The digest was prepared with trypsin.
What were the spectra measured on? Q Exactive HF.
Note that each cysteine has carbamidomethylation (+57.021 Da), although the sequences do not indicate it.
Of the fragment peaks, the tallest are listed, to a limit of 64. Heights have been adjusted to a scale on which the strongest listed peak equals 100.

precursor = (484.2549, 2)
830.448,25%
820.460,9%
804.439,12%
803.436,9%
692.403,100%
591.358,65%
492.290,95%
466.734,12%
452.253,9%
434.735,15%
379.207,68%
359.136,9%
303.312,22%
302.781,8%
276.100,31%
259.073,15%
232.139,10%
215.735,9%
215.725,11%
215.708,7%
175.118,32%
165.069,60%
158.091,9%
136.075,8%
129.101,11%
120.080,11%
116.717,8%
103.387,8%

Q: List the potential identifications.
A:
* M[Oxidation]QTVIFGR, probability 99%

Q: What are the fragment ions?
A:
692.40,y6
492.29,y4
379.21,y3
591.36,y5
175.12,y1
276.10,b2
259.07,b2-NH3
120.08,imm. F
232.14,y2
803.44,y7-NH3
452.25,precursor-CH4SO^2
158.09,y1-NH3
820.46,y7
359.14,b3-H2O

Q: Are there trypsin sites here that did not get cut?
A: Count: 0.

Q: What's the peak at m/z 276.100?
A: The ion observed at m/z 276.100 is b2. It represents the first 2 residues (MQ), charge 1+.

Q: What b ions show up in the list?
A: b2.

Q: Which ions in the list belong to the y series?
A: y1, y2, y3, y4, y5, y6 and y7.